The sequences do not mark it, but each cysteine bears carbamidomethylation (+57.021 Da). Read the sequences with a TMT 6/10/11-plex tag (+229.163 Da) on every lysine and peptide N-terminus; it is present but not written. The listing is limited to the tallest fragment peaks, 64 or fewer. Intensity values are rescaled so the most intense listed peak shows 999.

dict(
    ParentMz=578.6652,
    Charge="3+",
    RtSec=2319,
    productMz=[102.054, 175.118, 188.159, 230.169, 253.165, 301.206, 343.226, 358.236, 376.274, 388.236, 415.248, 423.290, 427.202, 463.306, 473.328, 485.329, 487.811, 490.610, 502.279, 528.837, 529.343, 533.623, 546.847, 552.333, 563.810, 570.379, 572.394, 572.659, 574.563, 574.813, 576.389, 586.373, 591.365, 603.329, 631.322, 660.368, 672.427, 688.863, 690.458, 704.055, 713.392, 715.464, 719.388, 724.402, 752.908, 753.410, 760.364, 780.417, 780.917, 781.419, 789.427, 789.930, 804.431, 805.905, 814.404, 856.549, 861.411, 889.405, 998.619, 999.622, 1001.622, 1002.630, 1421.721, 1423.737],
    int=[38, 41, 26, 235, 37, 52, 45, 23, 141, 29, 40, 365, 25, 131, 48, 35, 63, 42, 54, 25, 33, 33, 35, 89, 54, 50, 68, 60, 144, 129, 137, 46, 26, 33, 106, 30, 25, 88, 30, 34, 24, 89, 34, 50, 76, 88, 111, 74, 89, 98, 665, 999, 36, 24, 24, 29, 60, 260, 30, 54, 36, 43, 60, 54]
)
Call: GGASEEEIRLSK [0.99]
Elemental formula: C68[13C]8H130N18[15N]2O25
Calculated mass: 1732.9725 Da
Precursor error: +0.7 ppm
Share of listed intensity explained: 36%
Cleavages seen: 9 of 11
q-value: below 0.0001
Labelled peaks: {"102.054": "imm. E", "230.169": "cleaved tag", "358.236": "y4-NH3(2+)", "376.274": "y1", "415.248": "b3", "423.290": "y5(2+)", "463.306": "y2", "487.811": "y6(2+)", "502.279": "b4", "552.333": "y7(2+)", "572.659": "parent-H2O(3+)", "576.389": "y3", "603.329": "a5", "631.322": "b5", "660.368": "y9(2+)", "715.464": "y4-NH3", "724.402": "y11(2+)", "760.364": "b6", "861.411": "a7", "889.405": "b7"}

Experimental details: Biological source: Felis catus. Sample conditions: material: kidney cortex. The protease here was trypsin. The experiment used Orbitrap Fusion Lumos as its mass spectrometer.